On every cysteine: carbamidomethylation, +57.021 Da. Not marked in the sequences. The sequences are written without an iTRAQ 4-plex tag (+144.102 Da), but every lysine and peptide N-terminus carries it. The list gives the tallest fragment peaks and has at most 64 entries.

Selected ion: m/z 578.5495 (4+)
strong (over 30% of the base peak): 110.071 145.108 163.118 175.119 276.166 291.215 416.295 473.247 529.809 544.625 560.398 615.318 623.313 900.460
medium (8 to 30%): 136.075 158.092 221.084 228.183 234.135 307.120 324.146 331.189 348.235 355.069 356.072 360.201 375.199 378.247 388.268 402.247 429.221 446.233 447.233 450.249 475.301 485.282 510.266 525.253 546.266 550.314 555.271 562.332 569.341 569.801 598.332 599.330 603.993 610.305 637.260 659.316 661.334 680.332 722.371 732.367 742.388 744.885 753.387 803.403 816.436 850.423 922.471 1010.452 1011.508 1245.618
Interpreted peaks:
175.119,y1 +R
375.199,y3 +AE
510.266,y7++
1245.618,y9 +PE
623.313,y9++
816.436,y11++ +KN
544.625,y11+++
922.471,y13++ +PD
615.318,y13+++
331.189,b1 +W
680.332,b4 +HPD
158.092,y1-NH3
485.282,int(PDK)
599.330,int(PDKN)
742.388,int(PENKE)
110.071,Imm-H
145.108,cleaved tag
Suggested sequence: WHPDKNPENKEEAER 0.99
Modifications: only the fixed ones
Molecular formula: C92[13C]9H155N28[15N]3O31
Calculated monoisotopic mass: 2310.1718 Da
Measured neutral mass: 2310.169 Da

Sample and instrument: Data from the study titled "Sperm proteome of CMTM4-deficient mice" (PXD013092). The sample originates from Mus musculus. Sample details: material: sperm; itraq mix: Cmtm4 knockout and wild type. Proteins were digested with trypsin. Measurements were performed with Q Exactive as the instrument.